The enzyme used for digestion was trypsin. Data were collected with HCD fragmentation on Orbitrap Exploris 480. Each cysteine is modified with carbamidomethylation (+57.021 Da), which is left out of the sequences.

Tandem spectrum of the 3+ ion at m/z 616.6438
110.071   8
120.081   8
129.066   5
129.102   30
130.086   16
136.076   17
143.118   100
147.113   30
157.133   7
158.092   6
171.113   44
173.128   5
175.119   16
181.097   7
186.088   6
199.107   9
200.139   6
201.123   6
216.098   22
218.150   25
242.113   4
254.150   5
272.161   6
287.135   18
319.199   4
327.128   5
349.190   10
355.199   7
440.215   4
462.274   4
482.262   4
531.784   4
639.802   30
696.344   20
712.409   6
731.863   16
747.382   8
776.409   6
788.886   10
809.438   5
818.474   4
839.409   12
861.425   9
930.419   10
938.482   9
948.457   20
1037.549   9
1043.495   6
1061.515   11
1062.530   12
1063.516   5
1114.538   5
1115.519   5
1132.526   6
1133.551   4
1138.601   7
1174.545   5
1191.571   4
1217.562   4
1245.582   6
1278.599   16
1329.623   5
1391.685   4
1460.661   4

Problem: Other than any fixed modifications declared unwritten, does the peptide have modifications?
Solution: No, there is none to report.

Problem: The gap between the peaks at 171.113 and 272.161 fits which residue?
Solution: Subtraction gives 101.048, which matches the residue mass of threonine (T) (101.048).

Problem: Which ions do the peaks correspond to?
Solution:
* 147.113 = y1
* 218.150 = y2
* 349.190 = y3
* 462.274 = y4
* 1062.530 = y9
* 1191.571 = y10
* 1278.599 = y11
* 639.802 = y11^2+
* 1391.685 = y12
* 696.344 = y12^2+
* 731.863 = y13^2+
* 788.886 = y14^2+
* 839.409 = y15^2+
* 171.113 = b2
* 272.161 = b3
* 129.102 = y1-H2O
* 130.086 = y1-NH3
* 200.139 = y2-H2O
* 201.123 = y2-NH3
* 1174.545 = y10-NH3
* 254.150 = b3-H2O
* 440.215 = b5-NH3
* 143.118 = a2
* 158.092 = int(NA-CO)
* 186.088 = int(NA)
* 216.098 = int(TN)
* 287.135 = int(TNA)

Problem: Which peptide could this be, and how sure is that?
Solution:
1. GITNALSEEDREALMAK (99%)

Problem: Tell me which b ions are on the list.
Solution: b2 and b3.